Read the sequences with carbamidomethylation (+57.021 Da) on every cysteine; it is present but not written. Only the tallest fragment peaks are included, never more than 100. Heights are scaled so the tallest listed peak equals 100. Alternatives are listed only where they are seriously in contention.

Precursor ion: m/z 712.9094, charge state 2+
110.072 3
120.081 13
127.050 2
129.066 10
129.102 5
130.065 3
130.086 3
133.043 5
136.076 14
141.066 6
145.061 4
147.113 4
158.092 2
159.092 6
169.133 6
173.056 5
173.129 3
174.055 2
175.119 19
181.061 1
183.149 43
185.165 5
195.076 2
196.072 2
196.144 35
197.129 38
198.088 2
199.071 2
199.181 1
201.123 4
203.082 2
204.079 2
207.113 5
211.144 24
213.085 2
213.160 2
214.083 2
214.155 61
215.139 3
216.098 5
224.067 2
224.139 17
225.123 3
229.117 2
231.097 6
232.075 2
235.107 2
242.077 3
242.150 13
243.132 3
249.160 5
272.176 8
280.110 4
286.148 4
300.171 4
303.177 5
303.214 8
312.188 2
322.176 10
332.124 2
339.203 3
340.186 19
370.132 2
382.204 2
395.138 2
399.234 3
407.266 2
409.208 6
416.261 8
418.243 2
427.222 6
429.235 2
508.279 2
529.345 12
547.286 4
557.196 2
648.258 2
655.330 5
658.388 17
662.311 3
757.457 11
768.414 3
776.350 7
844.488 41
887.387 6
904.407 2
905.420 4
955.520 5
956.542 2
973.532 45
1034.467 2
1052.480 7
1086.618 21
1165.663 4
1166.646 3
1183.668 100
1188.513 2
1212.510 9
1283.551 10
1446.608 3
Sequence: QLPLESVEILQR
Certainty: firm, 99%
Mods: none; Chemical formula: C63H109N17O20; Monoisotopic mass: 1423.8035 Da; Share of listed intensity explained: 61%; Backbone bonds with an ion: 10 of 11; Order taken from the database: Q1-L2
What each peak is: 158.09 = y1-NH3, 175.12 = y1, 183.15 = LP-CO internal, 201.12 = VE-CO internal, 211.14 = LP internal, 214.16 = a2, 215.14 = LE-CO internal, 224.14 = b2-H2O, 225.12 = b2-NH3, 229.12 = VE internal, 242.15 = b2, 243.13 = LE internal, 286.15 = y2-NH3, 303.18 = y2, 322.18 = b3-NH3, 339.20 = b3, 340.19 = PLE internal, 399.23 = y3-NH3, 416.26 = y3, 427.22 = PLES internal, 429.24 = LESV internal, 529.35 = y4, 655.33 = PLESVE internal, 658.39 = y5, 757.46 = y6, 844.49 = y7, 955.52 = y8-H2O, 973.53 = y8, 1086.62 = y9, 1165.66 = y10-H2O, 1166.65 = y10-NH3, 1183.67 = y10

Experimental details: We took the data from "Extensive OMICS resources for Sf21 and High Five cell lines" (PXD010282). Species listed for the study: Spodoptera frugiperda and Trichoplusia ni. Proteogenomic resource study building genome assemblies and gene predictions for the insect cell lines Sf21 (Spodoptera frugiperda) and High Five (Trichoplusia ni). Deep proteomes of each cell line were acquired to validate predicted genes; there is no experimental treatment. Recorded for this sample: strain: Sf21; material: cells; extract: tryptic peptides, high pH reversed-phase prefractionated; method: MaxQuant Andromeda peak list, HCD FTMS. Proteins were proteolysed with trypsin. The peak lists were processed by MaxQuant, which moves fragments of known charge to their 1+ m/z.